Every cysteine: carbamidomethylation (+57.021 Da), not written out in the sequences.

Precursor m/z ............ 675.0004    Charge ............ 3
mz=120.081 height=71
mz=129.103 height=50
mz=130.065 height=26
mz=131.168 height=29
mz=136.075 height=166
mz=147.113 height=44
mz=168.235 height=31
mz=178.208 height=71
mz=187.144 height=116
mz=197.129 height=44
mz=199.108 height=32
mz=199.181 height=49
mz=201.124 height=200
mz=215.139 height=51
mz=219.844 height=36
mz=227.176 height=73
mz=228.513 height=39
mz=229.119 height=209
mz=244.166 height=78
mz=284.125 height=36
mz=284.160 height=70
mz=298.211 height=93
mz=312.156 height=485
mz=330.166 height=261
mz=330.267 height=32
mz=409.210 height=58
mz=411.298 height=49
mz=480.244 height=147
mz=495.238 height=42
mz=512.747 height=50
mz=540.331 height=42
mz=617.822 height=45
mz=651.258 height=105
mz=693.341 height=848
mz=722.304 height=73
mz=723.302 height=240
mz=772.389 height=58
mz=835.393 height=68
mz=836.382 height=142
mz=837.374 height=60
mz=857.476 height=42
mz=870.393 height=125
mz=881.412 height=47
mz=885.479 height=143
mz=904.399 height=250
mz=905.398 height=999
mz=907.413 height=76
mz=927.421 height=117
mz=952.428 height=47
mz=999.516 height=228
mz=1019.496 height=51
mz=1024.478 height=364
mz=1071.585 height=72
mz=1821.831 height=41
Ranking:
  LLAIIESSEADGMPTSSSSK (90%)
Formula: C84H143N21O34S | Monoisotopic mass: 2021.9827 Da | Precursor mass error: -1.6 ppm | Matched intensity: 18% | Bonds covered: 7 of 19 | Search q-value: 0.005 | From protein: Tudor domain-containing protein 7 (LOC113496904, A0A7E5VUS5) | Position in protein: 335-354 | Taxon: Trichoplusia ni | Precursor neutral mass: 2021.979 Da | Order taken from the database: I5-D11, G12-M13, P14-T15
Annotated peaks:
mz,ion
129.103,y1-H2O
147.113,y1
199.181,a2
227.176,b2
298.211,b3
411.298,b4
495.238,y5
693.341,y7
881.412,y9

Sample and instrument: Organisms in this study: Spodoptera frugiperda and Trichoplusia ni. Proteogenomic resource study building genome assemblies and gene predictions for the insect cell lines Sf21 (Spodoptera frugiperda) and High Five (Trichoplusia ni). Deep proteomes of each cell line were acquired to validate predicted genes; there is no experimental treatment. Sample details: strain: High Five; material: cells; extract: tryptic peptides, high pH reversed-phase prefractionated; method: MaxQuant Andromeda peak list, HCD FTMS. Digestion of the proteins employed trypsin. Processing: isotope clusters collapsed and converted to charge 1; other peaks left as measured.